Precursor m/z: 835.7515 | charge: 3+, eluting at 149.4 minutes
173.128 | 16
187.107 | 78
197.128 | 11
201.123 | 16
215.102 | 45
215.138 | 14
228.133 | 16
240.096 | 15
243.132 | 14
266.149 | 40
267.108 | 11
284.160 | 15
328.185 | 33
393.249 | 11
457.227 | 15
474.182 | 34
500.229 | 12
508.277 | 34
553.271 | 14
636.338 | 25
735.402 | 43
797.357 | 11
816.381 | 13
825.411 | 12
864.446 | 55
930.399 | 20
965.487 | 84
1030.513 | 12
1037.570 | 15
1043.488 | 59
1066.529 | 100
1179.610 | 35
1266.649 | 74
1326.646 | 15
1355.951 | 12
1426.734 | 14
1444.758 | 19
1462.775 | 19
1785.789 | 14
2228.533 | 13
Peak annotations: 393.249: y3 +FVK; 197.128: y3^2; 508.277: y4 +D; 636.338: y5 +Q; 735.402: y6 +V; 864.446: y7 +E; 965.487: y8 +T; 1066.529: y9 +T; 1179.610: y10 +L; 1266.649: y11 +S; 1462.775: y13 +PV; 215.102: b2 +DV; 328.185: b3 +L; 457.227: b4 +E; 930.399: b8; 1043.488: b9 +L; 1326.646: b12 +PVS; 1444.758: y13-H2O; 797.357: b7-H2O; 187.107: a2; 173.128: internal-SL-CO; 201.123: internal-SL; 215.138: internal-LT; 228.133: internal-VQ; 243.132: internal-LE; 266.149: internal-PVS-H2O; 284.160: internal-PVS; 474.182: internal-QETD
ID: DVLEQETDLPVSLTTEVQDFVK, probability 90%
Molecular formula: C110H177N25O41
Theoretical neutral mass: 2504.2534 Da
Neutral mass: 2504.233 Da

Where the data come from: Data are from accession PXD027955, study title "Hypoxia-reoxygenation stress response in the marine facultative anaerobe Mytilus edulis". Species of origin: Mytilus edulis. The sample: material: digestive gland mitochondria; extract: phosphoprotein enrichment; treatment: normoxic control. Enzymatic digestion was performed using trypsin. These spectra were measured on Q Exactive.